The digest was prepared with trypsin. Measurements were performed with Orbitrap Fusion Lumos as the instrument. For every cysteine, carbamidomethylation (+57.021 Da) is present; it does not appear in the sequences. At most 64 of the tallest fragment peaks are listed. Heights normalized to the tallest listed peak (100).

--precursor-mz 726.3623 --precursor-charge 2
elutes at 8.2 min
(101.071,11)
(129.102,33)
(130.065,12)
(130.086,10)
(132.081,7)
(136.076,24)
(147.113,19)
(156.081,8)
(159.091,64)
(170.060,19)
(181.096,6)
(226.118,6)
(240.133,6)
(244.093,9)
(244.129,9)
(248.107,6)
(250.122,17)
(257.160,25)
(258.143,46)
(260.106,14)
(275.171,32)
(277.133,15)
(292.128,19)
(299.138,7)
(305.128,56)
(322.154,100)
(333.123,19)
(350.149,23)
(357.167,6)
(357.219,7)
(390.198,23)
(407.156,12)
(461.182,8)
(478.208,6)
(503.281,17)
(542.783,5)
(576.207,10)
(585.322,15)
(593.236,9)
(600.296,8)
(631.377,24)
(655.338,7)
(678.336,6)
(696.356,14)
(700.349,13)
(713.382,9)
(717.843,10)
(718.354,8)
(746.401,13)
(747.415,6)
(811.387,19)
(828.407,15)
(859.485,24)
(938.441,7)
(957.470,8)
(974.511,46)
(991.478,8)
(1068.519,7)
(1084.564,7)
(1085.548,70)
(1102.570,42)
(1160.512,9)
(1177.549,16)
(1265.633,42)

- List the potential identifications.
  {"WYQDLDKIDQK": 0.99}

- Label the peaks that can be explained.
  147.113,y1 +K
275.171,y2 +Q
390.198,y3 +D
503.281,y4 +I
631.377,y5 +K
746.401,y6 +D
859.485,y7 +L
974.511,y8 +D
1102.570,y9 +Q
1265.633,y10 +Y
350.149,b2 +WY
478.208,b3 +Q
593.236,b4 +D
1177.549,b9
129.102,y1-H2O
130.086,y1-NH3
257.160,y2-H2O
258.143,y2-NH3
1084.564,y9-H2O
1085.548,y9-NH3
542.783,y9-H2O^2
461.182,b3-NH3
576.207,b4-NH3
322.154,a2
717.843,precursor-NH3^2
244.093,int(QD)
244.129,int(DK)
292.128,int(YQ)
407.156,int(YQD)
101.071,Q immonium
136.076,Y immonium
159.091,W immonium

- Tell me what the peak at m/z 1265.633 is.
  m/z 1265.633 is due to y10, that is, the last 10 residues (YQDLDKIDQK), charge 1+.